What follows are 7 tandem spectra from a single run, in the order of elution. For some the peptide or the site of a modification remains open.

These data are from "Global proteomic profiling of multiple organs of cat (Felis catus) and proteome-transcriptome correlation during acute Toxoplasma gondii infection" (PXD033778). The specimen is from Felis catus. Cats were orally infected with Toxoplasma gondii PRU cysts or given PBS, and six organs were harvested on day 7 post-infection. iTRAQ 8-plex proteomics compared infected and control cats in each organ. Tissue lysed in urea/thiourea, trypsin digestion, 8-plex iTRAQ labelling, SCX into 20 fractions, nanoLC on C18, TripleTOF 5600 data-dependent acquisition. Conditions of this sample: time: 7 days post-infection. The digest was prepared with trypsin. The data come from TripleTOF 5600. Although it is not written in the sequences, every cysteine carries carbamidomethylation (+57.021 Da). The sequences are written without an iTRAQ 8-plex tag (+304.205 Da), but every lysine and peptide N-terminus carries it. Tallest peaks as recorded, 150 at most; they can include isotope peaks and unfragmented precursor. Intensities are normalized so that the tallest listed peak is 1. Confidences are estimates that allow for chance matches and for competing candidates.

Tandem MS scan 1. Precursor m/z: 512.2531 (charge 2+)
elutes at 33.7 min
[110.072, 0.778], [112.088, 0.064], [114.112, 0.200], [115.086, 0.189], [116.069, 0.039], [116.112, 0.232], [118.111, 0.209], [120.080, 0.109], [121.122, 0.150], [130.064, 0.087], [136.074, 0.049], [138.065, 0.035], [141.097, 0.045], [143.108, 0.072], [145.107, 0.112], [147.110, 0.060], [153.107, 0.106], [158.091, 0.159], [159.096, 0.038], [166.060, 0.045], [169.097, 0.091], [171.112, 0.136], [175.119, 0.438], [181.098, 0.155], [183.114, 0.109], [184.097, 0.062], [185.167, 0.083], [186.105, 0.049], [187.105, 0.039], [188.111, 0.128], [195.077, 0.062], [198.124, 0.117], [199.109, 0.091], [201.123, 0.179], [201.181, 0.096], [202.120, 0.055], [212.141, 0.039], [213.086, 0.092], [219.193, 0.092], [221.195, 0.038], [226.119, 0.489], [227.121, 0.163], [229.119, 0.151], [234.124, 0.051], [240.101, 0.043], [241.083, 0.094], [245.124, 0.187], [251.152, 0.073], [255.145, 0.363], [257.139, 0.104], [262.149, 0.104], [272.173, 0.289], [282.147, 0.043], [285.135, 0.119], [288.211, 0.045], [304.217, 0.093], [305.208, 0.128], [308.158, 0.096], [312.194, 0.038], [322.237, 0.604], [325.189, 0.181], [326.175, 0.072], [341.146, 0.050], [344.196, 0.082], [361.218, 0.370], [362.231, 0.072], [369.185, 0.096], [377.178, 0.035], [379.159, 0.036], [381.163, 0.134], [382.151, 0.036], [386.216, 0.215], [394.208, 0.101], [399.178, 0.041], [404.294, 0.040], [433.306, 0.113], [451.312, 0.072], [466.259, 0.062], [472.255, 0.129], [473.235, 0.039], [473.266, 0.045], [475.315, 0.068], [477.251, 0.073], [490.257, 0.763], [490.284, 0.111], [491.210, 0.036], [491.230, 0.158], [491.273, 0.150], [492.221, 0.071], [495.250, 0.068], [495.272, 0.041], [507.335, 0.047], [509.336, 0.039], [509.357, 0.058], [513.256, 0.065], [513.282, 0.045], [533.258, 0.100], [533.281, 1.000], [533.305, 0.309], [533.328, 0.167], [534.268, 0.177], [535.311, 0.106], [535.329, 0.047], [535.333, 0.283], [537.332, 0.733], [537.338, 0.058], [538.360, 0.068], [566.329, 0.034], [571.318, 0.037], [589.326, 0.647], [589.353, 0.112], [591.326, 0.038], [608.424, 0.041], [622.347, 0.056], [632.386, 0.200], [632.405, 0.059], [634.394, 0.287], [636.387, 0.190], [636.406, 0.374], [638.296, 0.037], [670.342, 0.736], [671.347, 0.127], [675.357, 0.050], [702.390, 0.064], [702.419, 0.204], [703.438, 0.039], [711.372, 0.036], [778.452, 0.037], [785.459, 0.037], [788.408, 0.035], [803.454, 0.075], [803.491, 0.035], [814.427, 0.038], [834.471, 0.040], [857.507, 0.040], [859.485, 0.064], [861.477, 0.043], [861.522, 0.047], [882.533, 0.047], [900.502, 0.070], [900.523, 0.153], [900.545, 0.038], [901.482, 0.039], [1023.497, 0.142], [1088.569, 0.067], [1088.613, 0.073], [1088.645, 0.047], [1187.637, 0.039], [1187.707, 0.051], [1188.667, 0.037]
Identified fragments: no ion series assigned
Rank 1: unknown
Neutral mass: 1022.492 Da

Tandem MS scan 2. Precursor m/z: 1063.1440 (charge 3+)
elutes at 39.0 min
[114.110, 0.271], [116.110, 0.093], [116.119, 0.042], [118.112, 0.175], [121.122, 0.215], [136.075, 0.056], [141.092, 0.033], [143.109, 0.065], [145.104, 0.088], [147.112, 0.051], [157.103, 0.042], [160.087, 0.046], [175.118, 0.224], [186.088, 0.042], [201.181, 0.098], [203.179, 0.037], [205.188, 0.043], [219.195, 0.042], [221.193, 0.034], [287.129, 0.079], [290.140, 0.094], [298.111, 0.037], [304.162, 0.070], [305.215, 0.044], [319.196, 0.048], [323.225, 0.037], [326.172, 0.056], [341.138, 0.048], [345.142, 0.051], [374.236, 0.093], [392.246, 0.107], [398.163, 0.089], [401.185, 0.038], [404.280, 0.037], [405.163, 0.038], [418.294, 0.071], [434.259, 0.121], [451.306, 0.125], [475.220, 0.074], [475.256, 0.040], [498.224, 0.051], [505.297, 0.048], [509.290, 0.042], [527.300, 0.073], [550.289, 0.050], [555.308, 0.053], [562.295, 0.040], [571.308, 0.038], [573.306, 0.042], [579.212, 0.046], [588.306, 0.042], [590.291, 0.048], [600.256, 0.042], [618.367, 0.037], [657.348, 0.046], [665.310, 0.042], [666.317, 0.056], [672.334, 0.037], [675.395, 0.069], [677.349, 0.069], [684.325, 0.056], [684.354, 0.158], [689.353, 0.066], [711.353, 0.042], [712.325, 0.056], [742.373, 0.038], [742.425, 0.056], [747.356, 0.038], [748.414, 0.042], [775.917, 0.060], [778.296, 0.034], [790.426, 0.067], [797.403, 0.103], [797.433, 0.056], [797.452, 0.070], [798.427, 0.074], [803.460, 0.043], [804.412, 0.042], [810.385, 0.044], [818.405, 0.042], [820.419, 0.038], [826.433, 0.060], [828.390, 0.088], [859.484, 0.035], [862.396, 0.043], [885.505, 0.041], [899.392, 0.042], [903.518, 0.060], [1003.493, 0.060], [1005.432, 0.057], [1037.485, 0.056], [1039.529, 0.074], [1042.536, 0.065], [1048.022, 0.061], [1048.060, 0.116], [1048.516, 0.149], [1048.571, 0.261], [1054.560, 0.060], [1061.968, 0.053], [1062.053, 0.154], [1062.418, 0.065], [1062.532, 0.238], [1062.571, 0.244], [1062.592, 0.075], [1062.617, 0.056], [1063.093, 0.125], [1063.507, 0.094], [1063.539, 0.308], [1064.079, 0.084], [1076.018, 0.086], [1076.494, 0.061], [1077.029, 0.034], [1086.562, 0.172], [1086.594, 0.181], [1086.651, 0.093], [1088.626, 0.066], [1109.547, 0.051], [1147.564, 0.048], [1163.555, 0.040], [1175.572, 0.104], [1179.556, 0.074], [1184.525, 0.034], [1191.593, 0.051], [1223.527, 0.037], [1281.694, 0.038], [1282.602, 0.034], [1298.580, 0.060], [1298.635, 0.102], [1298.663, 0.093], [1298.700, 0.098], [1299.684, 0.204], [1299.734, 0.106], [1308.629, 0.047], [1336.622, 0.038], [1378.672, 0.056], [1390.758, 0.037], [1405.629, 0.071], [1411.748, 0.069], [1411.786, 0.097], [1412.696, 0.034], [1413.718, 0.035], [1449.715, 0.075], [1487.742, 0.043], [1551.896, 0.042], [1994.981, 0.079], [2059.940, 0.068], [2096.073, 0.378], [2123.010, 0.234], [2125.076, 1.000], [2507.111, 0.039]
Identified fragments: no ion series assigned
Rank 1: unassigned
Neutral mass: 3186.410 Da

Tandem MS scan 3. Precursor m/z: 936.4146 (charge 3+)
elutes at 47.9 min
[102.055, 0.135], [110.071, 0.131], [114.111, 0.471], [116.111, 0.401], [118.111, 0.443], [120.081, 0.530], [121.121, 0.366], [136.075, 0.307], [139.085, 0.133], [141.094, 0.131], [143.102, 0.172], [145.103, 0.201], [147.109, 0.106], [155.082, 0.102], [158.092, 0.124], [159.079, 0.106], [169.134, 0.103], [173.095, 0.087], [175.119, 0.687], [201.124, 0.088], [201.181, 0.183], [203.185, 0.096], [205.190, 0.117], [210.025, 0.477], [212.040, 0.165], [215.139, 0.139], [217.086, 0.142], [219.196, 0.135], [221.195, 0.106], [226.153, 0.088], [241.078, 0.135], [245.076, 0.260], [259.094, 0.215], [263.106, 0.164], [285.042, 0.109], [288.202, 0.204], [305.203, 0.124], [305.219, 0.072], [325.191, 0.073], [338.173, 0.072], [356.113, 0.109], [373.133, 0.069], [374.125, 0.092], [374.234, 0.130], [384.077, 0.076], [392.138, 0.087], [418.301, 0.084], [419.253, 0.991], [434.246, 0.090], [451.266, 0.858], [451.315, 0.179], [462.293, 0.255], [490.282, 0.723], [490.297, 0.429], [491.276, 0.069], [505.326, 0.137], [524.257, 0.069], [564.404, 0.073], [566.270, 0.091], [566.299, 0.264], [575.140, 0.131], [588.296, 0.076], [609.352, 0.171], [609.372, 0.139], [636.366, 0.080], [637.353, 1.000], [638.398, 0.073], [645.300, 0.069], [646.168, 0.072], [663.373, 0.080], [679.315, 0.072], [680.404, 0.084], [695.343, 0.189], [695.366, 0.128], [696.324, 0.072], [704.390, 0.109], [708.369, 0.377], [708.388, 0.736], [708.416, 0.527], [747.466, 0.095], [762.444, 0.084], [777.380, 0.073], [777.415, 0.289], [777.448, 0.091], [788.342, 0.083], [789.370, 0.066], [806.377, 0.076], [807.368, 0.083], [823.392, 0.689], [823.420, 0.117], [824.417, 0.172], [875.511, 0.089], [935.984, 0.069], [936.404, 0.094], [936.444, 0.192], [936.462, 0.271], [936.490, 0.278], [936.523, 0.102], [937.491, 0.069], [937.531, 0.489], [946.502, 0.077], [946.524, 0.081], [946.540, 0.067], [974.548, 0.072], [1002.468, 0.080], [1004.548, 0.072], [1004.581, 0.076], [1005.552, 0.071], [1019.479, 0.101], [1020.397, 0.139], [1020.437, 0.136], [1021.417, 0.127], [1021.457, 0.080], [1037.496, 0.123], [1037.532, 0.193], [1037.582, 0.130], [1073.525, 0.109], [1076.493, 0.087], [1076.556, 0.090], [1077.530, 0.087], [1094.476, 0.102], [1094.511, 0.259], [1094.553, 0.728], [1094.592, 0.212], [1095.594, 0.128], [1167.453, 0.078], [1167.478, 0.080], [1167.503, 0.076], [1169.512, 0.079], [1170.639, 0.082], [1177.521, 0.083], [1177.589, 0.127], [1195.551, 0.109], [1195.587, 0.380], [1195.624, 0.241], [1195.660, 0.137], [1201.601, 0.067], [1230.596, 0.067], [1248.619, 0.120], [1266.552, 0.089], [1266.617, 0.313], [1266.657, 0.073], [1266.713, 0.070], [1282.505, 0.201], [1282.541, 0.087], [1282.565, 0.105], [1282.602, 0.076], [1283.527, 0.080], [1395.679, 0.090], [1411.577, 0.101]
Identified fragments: no ion series assigned
Rank 1: unassigned
Neutral mass: 2806.222 Da

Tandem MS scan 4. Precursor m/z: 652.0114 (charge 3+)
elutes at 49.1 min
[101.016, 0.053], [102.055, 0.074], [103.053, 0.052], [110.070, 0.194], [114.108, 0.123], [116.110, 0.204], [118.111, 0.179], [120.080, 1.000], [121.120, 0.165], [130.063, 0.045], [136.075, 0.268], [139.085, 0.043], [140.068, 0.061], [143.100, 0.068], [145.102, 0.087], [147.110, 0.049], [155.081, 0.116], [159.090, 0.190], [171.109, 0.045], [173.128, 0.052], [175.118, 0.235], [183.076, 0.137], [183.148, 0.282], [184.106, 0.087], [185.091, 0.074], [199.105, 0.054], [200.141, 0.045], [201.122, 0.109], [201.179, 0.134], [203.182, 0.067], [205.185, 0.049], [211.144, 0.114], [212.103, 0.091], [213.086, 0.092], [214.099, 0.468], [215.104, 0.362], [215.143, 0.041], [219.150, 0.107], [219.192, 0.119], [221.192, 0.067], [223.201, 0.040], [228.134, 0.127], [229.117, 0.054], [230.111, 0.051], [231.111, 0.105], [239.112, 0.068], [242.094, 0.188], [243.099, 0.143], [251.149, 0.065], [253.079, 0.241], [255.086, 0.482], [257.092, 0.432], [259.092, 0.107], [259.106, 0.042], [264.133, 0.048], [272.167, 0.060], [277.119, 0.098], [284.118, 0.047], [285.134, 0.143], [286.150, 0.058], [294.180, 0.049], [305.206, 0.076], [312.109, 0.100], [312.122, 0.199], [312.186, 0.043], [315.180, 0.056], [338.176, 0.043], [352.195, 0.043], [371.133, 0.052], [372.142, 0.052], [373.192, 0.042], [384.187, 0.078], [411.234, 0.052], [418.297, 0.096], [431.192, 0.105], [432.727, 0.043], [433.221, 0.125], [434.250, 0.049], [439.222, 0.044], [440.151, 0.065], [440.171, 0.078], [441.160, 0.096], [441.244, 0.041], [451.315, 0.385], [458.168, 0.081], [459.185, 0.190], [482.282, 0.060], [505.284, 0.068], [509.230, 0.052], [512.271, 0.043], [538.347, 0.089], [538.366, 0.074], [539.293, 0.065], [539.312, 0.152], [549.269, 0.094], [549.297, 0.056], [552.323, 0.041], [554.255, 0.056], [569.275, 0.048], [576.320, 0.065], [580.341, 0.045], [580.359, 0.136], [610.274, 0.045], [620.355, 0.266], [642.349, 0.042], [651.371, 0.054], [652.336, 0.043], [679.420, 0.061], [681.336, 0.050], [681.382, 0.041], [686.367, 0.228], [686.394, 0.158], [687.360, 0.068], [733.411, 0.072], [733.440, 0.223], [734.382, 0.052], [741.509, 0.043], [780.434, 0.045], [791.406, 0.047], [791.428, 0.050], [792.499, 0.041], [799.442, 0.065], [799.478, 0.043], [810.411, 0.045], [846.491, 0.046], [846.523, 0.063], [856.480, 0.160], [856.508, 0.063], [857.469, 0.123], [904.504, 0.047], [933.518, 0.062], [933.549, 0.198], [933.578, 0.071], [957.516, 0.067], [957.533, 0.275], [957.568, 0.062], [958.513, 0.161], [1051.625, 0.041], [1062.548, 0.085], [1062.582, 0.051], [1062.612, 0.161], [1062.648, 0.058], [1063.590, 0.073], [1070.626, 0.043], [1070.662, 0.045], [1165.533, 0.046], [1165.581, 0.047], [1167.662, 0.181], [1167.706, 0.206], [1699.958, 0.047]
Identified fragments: no ion series assigned
Rank 1: unassigned
Neutral mass: 1953.012 Da

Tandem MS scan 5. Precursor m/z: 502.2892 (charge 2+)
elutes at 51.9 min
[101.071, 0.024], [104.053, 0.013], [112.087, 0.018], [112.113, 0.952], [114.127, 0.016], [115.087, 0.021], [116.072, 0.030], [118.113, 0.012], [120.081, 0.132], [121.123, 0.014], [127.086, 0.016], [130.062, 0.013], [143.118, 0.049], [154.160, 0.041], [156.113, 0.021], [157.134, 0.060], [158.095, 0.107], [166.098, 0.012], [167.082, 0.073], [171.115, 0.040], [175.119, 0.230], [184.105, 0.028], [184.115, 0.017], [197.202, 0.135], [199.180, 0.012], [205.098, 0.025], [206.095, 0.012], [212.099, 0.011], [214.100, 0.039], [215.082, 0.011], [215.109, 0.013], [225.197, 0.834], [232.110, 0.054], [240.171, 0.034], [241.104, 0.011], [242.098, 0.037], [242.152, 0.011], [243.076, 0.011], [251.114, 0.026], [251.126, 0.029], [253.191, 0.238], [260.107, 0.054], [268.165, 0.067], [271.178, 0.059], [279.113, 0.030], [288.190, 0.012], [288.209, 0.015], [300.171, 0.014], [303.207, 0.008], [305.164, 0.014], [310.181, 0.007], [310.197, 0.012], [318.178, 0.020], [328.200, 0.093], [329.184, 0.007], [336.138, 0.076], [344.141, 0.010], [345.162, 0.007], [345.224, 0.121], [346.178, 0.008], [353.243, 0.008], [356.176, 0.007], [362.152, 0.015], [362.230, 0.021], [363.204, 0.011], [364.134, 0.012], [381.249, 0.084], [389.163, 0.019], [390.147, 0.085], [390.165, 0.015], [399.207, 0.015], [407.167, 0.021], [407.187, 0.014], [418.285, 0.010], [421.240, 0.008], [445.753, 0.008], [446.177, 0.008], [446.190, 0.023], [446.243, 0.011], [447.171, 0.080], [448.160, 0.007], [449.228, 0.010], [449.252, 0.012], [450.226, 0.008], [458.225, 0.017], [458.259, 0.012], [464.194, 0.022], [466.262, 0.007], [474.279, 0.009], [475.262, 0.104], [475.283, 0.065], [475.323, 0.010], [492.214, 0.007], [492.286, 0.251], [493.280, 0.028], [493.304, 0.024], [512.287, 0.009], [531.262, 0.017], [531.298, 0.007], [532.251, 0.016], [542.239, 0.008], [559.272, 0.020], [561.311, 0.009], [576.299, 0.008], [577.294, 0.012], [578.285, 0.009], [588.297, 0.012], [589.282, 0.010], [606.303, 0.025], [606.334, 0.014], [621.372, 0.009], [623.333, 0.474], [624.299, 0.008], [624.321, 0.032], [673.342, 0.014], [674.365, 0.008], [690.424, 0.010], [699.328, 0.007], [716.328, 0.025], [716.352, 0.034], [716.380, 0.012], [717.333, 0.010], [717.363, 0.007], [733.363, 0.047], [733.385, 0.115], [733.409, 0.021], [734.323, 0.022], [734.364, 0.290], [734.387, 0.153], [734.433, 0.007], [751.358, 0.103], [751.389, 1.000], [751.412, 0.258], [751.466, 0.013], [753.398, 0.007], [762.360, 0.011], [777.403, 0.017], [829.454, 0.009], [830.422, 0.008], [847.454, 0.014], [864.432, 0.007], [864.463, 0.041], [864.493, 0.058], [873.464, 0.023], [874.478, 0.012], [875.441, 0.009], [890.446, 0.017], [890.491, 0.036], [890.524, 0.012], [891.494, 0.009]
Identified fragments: no ion series assigned
Rank 1: unidentified
Neutral mass: 1002.564 Da

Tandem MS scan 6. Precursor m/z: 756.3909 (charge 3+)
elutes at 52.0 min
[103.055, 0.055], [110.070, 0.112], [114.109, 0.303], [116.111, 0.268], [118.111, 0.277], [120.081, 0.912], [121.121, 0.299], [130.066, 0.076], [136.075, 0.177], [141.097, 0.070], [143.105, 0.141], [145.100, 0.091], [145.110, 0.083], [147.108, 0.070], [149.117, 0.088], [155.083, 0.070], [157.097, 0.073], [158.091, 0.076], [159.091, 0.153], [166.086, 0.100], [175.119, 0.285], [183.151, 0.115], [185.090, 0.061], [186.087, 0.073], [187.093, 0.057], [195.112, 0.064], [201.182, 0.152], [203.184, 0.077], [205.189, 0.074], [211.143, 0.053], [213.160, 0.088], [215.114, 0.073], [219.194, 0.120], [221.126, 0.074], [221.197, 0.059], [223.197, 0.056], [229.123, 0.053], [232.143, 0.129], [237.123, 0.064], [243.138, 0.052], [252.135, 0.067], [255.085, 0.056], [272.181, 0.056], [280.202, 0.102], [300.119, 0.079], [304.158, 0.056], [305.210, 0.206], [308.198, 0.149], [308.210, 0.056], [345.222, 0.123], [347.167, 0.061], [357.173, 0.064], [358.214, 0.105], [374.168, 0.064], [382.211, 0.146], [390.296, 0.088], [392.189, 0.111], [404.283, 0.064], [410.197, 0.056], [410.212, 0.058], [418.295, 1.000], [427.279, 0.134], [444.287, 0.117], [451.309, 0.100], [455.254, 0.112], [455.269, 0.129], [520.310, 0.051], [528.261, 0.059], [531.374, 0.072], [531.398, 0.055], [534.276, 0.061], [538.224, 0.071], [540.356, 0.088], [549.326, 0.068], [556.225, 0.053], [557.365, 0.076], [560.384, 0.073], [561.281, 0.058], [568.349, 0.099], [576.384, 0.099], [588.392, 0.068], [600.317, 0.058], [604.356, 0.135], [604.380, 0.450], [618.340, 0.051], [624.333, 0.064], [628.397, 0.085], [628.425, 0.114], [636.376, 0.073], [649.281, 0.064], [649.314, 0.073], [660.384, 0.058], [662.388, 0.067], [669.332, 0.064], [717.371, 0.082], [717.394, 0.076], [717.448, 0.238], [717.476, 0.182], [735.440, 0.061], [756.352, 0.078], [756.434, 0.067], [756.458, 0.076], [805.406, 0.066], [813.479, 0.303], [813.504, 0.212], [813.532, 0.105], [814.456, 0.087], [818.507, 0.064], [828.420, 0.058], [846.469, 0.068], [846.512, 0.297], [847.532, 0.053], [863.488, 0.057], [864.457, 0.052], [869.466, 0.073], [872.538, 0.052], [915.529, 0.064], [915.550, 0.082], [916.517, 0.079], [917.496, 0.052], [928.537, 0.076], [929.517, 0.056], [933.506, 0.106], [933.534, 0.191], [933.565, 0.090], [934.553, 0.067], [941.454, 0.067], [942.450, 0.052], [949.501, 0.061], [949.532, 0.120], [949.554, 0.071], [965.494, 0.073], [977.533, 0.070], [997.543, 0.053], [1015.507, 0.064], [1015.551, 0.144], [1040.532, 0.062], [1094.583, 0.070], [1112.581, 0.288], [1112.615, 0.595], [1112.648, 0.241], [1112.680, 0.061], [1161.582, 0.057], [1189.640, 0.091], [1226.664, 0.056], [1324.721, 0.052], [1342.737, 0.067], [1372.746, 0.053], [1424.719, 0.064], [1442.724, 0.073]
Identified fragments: no ion series assigned
Rank 1: none found
Neutral mass: 2266.151 Da

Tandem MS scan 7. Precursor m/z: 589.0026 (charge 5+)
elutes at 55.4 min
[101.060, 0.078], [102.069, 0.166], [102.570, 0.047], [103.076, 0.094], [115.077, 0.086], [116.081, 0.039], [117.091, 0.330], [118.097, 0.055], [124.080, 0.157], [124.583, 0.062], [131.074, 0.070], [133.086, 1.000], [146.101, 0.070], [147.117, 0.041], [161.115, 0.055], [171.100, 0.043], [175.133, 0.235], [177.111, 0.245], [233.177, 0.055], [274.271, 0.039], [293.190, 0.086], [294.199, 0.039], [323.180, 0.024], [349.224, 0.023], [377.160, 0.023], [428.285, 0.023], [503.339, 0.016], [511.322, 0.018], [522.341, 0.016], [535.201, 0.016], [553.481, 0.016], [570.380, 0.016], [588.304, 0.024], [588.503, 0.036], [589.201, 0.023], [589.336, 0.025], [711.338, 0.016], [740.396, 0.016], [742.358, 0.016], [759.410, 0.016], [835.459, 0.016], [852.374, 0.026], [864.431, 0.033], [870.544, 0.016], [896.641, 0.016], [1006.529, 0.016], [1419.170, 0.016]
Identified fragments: no ion series assigned
Rank 1: no peptide assigned
Neutral mass: 2939.977 Da